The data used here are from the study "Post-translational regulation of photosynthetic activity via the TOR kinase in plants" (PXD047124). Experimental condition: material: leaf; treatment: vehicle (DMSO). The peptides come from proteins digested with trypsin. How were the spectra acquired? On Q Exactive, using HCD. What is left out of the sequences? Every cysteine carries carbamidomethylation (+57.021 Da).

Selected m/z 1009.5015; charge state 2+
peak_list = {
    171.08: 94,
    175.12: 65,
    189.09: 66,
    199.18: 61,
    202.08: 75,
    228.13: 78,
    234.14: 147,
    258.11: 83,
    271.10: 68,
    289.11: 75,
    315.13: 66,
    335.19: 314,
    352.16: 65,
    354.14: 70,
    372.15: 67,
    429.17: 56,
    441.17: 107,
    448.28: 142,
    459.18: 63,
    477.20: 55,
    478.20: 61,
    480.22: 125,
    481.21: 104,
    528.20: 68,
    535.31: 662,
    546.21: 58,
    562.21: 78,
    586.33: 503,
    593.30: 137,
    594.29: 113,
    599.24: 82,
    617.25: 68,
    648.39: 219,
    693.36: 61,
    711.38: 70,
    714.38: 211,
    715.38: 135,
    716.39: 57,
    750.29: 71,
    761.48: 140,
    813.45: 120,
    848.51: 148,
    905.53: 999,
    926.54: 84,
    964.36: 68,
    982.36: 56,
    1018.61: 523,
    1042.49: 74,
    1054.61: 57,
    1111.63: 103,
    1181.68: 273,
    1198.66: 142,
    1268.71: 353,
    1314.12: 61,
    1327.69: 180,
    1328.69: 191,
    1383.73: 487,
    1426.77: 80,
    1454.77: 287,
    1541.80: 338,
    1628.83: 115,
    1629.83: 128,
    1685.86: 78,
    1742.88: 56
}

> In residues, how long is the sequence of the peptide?
It contains 21 residues.

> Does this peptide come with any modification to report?
Modifications to report: none.

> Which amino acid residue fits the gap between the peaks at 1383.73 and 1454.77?
The gap equals 71.04 and corresponds to alanine (A), which has a residue mass of 71.04.

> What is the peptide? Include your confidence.
STSGGSSADSYIGSLISLTSK (prob. 0.99)

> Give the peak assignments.
y2 +SK = 234.14 | y3 +T = 335.19 | y4 +L = 448.28 | y5 +S = 535.31 | y6 +I = 648.39 | y7 +L = 761.48 | y8 +S = 848.51 | y9 +G = 905.53 | y10 +I = 1018.61 | y11 +Y = 1181.68 | y12 +S = 1268.71 | y13 +D = 1383.73 | y14 +A = 1454.77 | y15 +S = 1541.80 | y16 +S = 1628.83 | y17 +G = 1685.86 | y18 +G = 1742.88 | b2 +ST = 189.09 | b6 = 477.20 | b9 +SAD = 750.29 | b2-H2O = 171.08 | b3-H2O = 258.11 | b4-H2O = 315.13 | b5-H2O = 372.15 | b6-H2O = 459.18 | b7-H2O = 546.21 | b8-H2O = 617.25 | internal SGG = 202.08 | internal SGGS = 289.11 | y16 M+1 = 1629.83

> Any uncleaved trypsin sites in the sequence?
No missed cleavages.

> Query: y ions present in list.
y2, y3, y4, y5, y6, y7, y8, y9, y10, y11, y12, y13, y14, y15, y16, y17 and y18.

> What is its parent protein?
Protein decapping 5 (LOC107773273, A0A1S3Y7M2, Nicotiana tabacum), residues 13 to 33.